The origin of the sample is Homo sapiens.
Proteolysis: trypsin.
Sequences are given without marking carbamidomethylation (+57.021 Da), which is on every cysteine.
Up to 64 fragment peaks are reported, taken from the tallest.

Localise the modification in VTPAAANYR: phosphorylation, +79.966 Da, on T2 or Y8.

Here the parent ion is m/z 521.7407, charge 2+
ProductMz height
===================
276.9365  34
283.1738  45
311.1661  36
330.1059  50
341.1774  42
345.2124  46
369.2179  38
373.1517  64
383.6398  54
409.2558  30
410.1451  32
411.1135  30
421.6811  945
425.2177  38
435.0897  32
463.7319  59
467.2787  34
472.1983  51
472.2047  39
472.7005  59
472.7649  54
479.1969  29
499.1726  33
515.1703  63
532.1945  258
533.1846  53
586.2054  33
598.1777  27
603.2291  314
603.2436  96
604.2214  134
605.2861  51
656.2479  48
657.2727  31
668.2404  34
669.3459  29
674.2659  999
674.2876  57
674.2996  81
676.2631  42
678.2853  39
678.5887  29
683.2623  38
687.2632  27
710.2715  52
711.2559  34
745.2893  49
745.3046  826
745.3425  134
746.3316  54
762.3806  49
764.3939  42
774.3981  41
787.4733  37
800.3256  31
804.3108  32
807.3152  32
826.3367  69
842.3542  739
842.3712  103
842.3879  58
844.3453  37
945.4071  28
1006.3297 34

It sits on Y8: VTPAAANY[Phospho]R. Localization to Y8 is in line with y(7)++ at 421.6811, y(5) at 674.2659 and y(6) at 745.3046; localization to T2 is not.

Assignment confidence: 0.99
Peaks accounted for: 369.22 is b(4) | 373.15 is y(6)++ | 421.68 is y(7)++ | 425.22 is internal PAAAN | 472.20 is y(8)++ | 515.17 is y(3)-NH3 | 532.19 is y(3) | 586.21 is y(4)-NH3 | 603.23 is y(4) | 668.24 is internal PAAANY[Phospho] | 674.27 is y(5) | 745.30 is y(6) | 842.35 is y(7)